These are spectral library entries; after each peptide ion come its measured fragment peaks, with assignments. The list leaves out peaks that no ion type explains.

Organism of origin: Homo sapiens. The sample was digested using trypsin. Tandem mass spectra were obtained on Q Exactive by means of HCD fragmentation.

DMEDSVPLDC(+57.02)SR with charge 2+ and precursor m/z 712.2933
747.3434=100.0 <y6> | 219.0794=19.7 <a2> | 247.0743=15.2 <b2> | 376.1166=12.9 <b3> | 1048.4711=8.4 <y9>
560.1647=8.2 <b5-18> | 933.4453=7.3 <y8> | 422.1808=6.9 <y3> | 846.4124=6.8 <y7> | 175.1188=5.9 <y1>
578.1751=5.8 <b5> | 491.1427=5.6 <b4> | 659.2319=4.9 <b6-18> | 314.0973=4.7 <int. EDS-18> | 261.0902=3.9 <int. ME>
1177.5157=3.4 <y10> | 374.1760=3.3 <y6^2> | 104.0531=3.3 <imm M> | 102.0553=3.2 <imm E> | 537.2070=2.9 <y4>
332.1082=2.6 <int. EDS> | 245.0759=2.4 <int. ED> | 730.3182=2.1 <y6-17> | 677.2383=1.9 <b6> | 197.1282=1.8 <int. VP>
Assignment confidence: 99%

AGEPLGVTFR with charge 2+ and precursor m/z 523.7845
395.2340=100.0 <y7^2> | 129.0659=47.5 <b2> | 579.3243=44.9 <y5> | 789.4594=36.4 <y7> | 102.0554=34.8 <imm E>
201.1230=23.4 <int. VT> | 183.1490=23.1 <int. PL-28> | 423.2347=18.6 <y3> | 86.0970=17.8 <imm L/I> | 211.1439=16.2 <int. PL>
258.1081=14.9 <b3> | 692.4075=13.7 <y6> | 187.0712=10.0 <int. GE> | 175.1189=9.7 <y1> | 120.0808=7.2 <imm F>
230.1134=5.6 <a3> | 227.1017=5.2 <int. EP> | 84.0449=5.1 <imm E-18> | 101.0713=4.0 <a2> | 355.1602=3.5 <b4>
367.2338=2.4 <int. PLGV> | 268.1653=2.4 <int. PLG> | 209.0917=2.3 <int. EP-18> | 322.1865=2.1 <y2> | 346.7075=1.7 <y6^2>
Assignment confidence: 99%

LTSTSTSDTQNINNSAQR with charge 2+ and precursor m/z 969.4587
689.3313=100.0 <y6> | 1347.6211=52.1 <y12> | 916.4579=51.1 <y8> | 1145.5636=36.6 <y10> | 175.1188=35.5 <y1>
1260.5905=32.9 <y11> | 1448.6732=31.7 <y13> | 1044.5177=31.3 <y9> | 461.2469=31.2 <y4> | 575.2893=27.4 <y5>
802.4161=27.3 <y7> | 1535.7046=22.9 <y14> | 385.2076=21.3 <b4-18> | 374.2142=20.9 <y3> | 303.1770=20.8 <y2>
960.9512=19.4 <precursor-17^2> | 215.1384=17.6 <b2> | 284.1592=17.3 <b3-18> | 472.2378=13.8 <b5-18> | 960.4577=12.5 <precursor-18^2>
1249.5825=11.1 <b12> | 187.1437=10.6 <a2> | 573.2862=9.5 <y10^2> | 793.3554=7.8 <b8> | 1330.5999=7.7 <y12-17>
403.2144=6.8 <b4> | 1027.4817=6.7 <y9-17> | 853.8797=6.6 <y16-17^2>
Assignment confidence: 99%